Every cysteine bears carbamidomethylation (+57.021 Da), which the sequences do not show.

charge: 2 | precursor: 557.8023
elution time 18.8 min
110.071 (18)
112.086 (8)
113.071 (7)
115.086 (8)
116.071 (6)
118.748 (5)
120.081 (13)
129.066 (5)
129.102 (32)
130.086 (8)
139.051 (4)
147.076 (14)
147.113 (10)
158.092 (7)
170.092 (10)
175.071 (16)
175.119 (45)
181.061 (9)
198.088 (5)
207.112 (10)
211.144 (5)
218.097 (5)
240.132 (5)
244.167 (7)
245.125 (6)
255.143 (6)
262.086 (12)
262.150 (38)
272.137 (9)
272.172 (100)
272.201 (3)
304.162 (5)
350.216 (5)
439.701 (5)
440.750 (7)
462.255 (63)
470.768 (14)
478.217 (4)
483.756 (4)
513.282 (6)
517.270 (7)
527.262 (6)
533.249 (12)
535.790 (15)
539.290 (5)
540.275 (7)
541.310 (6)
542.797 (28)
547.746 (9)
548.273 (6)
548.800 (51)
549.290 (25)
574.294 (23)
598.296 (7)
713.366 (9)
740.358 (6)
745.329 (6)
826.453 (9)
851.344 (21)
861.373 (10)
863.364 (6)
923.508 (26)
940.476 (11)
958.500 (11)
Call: SSPLRGPGTSR (prob. 98%)
PTMs: none
Elemental formula: C45H79N17O16
Calculated mass: 1113.5891 Da
Precursor mass error: +0.9 ppm
Intensity explained: 44%
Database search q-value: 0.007
Source protein: Myelin-associated oligodendrocyte basic protein (Mobp, Q9D2P8)
Location: 149-159
Protein's organism: Mus musculus
Observed mass: 1113.590 Da
Order taken from the database: P3-R5, P7-T9
Peak annotations: 462.255 is y9-NH3^2+; 548.800 is parent-H2O^2+; 175.119 is y1; 262.150 is y2; 923.508 is y9-NH3; 549.290 is parent-NH3^2+; 574.294 is y6; 175.071 is b2; 470.768 is y9^2+; 147.076 is a2; 940.476 is b10; 826.453 is y8-NH3; 713.366 is y7-NH3; 112.086 is imm. R-NH3; 517.270 is y5; 158.092 is y1-NH3; 541.310 is b5; 245.125 is y2-NH3; 211.144 is internal PL

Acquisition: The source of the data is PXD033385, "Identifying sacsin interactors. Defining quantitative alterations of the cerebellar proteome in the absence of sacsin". Species in the dataset: Homo sapiens and Mus musculus. Protein digestion was performed with trypsin. Frag. method: HCD.